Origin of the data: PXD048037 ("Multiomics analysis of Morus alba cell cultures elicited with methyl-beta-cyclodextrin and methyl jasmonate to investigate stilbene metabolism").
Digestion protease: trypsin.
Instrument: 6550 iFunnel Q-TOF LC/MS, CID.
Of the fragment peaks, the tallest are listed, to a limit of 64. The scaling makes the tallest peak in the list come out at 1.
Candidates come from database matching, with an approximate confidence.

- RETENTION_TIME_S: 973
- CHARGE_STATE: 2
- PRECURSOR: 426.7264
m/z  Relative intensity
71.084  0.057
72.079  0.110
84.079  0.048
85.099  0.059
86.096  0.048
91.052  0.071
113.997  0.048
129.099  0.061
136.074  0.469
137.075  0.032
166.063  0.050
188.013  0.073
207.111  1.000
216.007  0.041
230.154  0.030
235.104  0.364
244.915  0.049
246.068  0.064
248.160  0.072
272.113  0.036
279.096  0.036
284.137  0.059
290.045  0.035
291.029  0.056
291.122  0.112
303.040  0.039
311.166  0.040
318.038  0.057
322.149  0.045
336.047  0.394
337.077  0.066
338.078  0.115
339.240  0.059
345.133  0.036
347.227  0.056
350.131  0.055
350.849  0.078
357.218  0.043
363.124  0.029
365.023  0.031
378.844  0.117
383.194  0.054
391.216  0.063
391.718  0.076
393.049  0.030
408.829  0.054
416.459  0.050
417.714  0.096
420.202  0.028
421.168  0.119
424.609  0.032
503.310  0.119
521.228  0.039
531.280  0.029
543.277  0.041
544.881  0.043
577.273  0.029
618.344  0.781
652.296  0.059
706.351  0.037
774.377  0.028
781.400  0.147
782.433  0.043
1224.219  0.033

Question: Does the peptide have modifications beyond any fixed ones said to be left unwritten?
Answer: The answer is no.

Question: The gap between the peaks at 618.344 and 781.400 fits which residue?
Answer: A gap of 163.056 fits tyrosine (Y), residue mass 163.063.

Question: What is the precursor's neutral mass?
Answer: 851.438 Da, which is the difference m/z − 1.00728 multiplied by 2.

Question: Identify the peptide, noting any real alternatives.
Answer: AYDGVVTK
P(correct): 0.99

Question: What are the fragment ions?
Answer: a2 = 207.111, y6 = 618.344, immonium Y = 136.074, b2 = 235.104, y7 = 781.400, y5 = 503.310, immonium V = 72.079, prec-H2O^2 = 417.714, y2 = 248.160, y3 = 347.227, b3 = 350.131, immonium K-NH3 = 84.079, b7 = 706.351, YD internal = 279.096, y2-H2O = 230.154